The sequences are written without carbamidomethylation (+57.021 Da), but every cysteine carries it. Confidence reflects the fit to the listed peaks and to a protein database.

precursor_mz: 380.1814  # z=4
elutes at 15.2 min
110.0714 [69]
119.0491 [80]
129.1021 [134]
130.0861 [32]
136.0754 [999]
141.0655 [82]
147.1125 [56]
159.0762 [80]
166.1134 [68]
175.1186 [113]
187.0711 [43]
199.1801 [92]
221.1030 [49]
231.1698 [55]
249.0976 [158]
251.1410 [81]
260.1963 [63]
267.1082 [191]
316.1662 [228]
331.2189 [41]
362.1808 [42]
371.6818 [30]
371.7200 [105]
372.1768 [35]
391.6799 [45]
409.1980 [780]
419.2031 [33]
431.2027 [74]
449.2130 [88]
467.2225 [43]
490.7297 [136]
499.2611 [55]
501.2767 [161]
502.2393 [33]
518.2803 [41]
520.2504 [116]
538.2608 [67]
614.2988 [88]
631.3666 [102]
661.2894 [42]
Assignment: EHISAYGEGNERR (prob. 99%)
Modified residues: none | Elemental formula: C62H96N22O23 | Calculated mass: 1516.7019 Da | Mass error: -3.5 ppm | Order not fixed by the main ion series: E1-H2, I3-S4, G7-E8, G9-E11
Identified fragments: imm(Y) 136.0754 | y7^2+ 409.1980 | y5^2+ 316.1662 | b2 267.1082 | b2-18 249.0976 | y8^2+ 490.7297 | b5-18 520.2504 | y1 175.1186 | y5-17 614.2988 | b4-18 449.2130 | internal-SA-18 141.0655 | internal-SA 159.0762 | imm(H) 110.0714 | y2^2+ 166.1134 | b5 538.2608 | b4 467.2225 | internal-GE 187.0711 | b3-18 362.1808 | y2 331.2189 | y6-17^2+ 372.1768 | y6-18^2+ 371.6818

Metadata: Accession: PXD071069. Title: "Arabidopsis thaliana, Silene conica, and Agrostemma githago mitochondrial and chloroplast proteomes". Sample conditions: organism: Arabidopsis thaliana; strain: Col-0; material: purified chloroplasts from rosette leaves; time: about 9 weeks after sowing; medium: potting mix, short day (10 h light); extract: PreOmics iST lysis, S-trap tryptic digest. The digesting enzyme was trypsin. Precursors were fragmented using HCD; instrument: Q Exactive HF.